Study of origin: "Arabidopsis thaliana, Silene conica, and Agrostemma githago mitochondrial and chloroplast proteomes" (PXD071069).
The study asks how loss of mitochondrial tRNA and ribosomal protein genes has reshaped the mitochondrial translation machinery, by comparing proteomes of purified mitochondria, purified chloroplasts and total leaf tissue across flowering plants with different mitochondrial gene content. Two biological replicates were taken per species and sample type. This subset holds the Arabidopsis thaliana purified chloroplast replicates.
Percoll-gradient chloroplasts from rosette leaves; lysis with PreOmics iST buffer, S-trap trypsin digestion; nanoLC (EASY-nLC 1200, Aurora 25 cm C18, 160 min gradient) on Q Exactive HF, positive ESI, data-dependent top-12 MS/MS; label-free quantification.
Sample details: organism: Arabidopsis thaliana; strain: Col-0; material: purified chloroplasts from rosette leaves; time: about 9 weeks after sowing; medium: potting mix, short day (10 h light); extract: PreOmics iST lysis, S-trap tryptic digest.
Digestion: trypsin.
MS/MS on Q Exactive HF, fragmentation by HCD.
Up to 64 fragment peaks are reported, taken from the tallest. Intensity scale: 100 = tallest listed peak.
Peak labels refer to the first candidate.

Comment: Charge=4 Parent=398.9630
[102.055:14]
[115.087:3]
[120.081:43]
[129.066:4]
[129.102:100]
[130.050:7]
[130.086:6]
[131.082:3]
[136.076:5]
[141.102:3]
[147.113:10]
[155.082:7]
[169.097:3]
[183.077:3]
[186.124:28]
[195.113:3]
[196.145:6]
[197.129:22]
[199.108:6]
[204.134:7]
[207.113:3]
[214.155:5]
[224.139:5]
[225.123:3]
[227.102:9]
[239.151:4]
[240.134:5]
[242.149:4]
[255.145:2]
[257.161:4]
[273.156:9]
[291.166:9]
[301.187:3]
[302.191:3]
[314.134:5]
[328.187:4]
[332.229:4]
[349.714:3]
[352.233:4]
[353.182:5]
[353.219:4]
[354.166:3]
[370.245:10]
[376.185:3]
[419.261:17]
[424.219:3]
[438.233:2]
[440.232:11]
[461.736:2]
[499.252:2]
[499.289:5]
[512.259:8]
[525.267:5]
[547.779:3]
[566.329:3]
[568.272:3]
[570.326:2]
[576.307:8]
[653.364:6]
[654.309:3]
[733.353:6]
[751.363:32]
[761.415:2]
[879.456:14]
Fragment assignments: 147.113 -> y1, 438.233 -> y4, 242.149 -> b3, 129.102 -> y1-18, 130.086 -> y1-17, 224.139 -> b3-18, 568.272 -> b7-18, 214.155 -> a3, 102.055 -> E immonium, 136.076 -> Y immonium
Peptide call: VAASEAGGITQGIGAYK (tentative, 60%)
Measured neutral mass: 1591.823 Da